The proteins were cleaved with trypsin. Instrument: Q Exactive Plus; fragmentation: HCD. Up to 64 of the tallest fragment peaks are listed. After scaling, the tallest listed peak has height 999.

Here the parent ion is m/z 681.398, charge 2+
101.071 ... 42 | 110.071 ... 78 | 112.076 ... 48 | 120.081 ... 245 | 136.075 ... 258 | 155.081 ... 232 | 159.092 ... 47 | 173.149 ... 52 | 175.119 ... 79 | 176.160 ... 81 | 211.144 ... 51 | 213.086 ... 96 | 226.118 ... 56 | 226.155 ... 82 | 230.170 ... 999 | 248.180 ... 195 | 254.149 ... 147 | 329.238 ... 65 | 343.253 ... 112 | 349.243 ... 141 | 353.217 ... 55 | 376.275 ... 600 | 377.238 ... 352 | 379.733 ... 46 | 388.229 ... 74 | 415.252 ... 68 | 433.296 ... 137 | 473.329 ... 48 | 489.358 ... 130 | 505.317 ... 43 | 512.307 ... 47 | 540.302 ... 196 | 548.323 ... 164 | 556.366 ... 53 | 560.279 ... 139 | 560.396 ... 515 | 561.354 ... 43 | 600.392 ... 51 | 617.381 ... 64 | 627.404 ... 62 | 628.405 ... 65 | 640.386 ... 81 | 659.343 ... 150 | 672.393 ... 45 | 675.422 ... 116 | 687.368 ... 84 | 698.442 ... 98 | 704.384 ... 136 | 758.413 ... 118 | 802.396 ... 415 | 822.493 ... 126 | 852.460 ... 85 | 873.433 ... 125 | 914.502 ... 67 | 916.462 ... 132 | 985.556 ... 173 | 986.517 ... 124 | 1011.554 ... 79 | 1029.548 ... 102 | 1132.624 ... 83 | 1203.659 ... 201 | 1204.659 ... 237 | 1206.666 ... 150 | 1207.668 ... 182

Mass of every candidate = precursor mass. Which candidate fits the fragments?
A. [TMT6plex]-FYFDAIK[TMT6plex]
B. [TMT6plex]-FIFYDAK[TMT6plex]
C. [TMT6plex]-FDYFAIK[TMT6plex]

Choice A, [TMT6plex]-FYFDAIK[TMT6plex].

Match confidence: high, 99%
Matched peaks:
230.170	whole tag
376.275	y(1)
560.396	y(3)
802.396	b(4)
377.238	b(1)
136.075	Y immonium
120.081	F immonium
540.302	b(2)
985.556	y(6)
349.243	a(1)
489.358	y(2)
822.493	y(5)
873.433	b(5)
986.517	b(6)
675.422	y(4)
687.368	b(3)
512.307	a(2)
672.393	parent-H2O^2+